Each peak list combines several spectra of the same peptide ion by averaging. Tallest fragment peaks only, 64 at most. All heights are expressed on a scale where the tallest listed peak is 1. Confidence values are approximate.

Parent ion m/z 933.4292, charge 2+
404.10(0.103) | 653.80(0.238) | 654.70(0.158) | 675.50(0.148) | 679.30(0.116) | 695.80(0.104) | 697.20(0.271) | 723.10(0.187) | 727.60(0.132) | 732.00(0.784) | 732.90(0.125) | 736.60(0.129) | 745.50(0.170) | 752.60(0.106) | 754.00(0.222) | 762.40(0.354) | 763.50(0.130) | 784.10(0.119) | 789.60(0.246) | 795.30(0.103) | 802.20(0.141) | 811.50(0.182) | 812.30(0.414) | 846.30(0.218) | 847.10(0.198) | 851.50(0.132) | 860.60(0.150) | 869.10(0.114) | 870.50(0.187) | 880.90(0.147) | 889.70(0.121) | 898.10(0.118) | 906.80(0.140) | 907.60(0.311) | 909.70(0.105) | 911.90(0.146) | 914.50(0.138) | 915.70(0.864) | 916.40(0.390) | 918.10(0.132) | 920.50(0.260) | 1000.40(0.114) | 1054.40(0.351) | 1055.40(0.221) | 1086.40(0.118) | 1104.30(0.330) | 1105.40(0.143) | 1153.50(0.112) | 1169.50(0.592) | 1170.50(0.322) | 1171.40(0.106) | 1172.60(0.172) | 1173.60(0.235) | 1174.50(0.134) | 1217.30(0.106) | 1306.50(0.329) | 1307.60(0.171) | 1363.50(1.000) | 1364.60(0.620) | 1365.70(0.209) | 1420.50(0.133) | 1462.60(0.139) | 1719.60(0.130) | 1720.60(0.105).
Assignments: 762.40 -> y7 | 1054.40 -> y9 | 1169.50 -> y10 | 1306.50 -> y11 | 653.80 -> y11++ | 1363.50 -> y12 | 1462.60 -> y13 | 732.00 -> y13++ | 846.30 -> y15++ | 404.10 -> b4 | 697.20 -> b7 | 812.30 -> b8 | 1104.30 -> b10 | 1420.50 -> b13 | 1719.60 -> b16 | 1086.40 -> b10-H2O | 763.50 -> y7 isotope | 1055.40 -> y9 isotope | 1105.40 -> b10 isotope | 1170.50 -> y10 isotope | 1307.60 -> y11 isotope | 1364.60 -> y12 isotope | 1720.60 -> b16 isotope
Putative peptide: SSNDVGHDEYSTQSLVK (0.99)
PTMs: none | Matched intensity: 50% | Backbone bonds with an ion: 9 of 16

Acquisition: Sample: Rattus norvegicus. Fragmentation method: CID. Fragment tolerance: 0.5 m/z.